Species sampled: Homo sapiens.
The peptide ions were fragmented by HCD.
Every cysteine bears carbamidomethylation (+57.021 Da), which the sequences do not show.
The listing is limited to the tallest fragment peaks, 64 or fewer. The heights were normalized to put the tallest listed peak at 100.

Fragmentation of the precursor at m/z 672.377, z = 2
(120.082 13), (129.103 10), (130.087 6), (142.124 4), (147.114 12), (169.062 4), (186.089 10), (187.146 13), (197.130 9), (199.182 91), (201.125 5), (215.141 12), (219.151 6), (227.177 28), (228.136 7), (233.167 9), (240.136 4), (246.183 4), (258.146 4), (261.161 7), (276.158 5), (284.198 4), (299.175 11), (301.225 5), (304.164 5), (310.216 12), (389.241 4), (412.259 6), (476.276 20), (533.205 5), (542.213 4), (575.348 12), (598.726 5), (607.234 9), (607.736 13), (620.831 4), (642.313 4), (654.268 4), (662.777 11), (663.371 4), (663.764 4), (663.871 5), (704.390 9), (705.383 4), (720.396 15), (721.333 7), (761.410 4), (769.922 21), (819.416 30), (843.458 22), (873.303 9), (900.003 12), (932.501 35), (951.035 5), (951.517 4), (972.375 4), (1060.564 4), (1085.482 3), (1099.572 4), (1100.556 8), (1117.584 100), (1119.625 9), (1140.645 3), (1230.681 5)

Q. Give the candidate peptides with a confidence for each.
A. LIGQLDEVSLEK [99%]

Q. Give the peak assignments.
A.
147.114: y1+
276.158: y2+
389.241: y3+
476.276: y4+
575.348: y5+
704.390: y6+
819.416: y7+
932.501: y8+
1060.564: y9+
1117.584: y10+
1230.681: y11+
227.177: b2+
284.198: b3+
412.259: b4+
129.103: y1-H2O+
130.087: y1-NH3+
258.146: y2-H2O+
1099.572: y10-H2O+
1100.556: y10-NH3+
199.182: a2+
663.371: p-H2O++
663.871: p-NH3++
186.089: int. GQ
201.125: int. SL
299.175: int. IGQ

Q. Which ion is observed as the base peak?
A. For m/z 1117.584, the assignment is y10+: the last 10 residues (GQLDEVSLEK), charge 1+.

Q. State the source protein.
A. BAG family molecular chaperone regulator 5 (BAG5, Q9UL15), residues 313 to 324.

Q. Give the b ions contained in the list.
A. b2, b3 and b4.